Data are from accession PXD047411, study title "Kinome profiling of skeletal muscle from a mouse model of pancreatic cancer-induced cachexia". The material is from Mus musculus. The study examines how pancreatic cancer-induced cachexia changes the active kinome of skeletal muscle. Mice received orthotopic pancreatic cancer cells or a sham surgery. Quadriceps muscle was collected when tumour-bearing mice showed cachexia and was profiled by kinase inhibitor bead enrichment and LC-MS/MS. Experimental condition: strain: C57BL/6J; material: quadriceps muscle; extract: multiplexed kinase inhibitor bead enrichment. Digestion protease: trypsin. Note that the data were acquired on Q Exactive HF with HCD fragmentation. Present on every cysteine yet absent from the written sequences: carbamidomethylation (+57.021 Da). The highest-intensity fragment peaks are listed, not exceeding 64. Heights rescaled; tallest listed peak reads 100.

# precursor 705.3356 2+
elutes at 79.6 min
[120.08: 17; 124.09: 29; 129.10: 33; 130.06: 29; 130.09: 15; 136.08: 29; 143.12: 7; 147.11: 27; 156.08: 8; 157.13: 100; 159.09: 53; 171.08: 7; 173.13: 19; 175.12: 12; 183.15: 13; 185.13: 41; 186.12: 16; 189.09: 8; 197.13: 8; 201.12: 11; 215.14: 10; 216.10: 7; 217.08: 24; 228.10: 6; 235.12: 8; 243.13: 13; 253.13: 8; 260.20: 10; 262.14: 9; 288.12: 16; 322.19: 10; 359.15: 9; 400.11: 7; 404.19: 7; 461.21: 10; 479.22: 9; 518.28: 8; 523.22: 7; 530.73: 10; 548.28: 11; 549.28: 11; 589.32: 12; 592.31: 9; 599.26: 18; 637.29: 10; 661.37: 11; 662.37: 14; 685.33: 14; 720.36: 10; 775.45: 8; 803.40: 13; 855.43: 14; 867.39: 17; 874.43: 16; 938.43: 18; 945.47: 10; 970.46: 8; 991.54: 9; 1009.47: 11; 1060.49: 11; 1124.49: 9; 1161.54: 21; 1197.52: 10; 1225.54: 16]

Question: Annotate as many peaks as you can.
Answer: 157.13 = a2, 185.13 = b2, 129.10 = y1-H2O, 147.11 = y1, 1161.54 = y11-CH4SO, 938.43 = y8, 867.39 = y7, 1225.54 = y11, 874.43 = y8-CH4SO, 288.12 = internal-TDA, 130.09 = y1-NH3, 803.40 = y7-CH4SO, 589.32 = y5, 1060.49 = y10-CH4SO, 1009.47 = y9, 720.36 = y6, 260.20 = y2, 945.47 = y9-CH4SO, 359.15 = internal-TDAA, 1124.49 = y10, 518.28 = y4

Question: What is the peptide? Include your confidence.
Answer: AITDAAM(+15.99)MAEELK [0.95]; or AITDAAMM(+15.99)AEELK [0.05]

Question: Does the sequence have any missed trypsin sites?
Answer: None present.

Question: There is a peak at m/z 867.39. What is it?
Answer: The peak at m/z 867.39 is assigned to y7, which represents the last 7 residues (MMAEELK), charge 1+.

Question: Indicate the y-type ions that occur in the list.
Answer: y1, y2, y4, y5, y6, y7, y8, y9, y10 and y11.

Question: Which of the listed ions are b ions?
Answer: b2.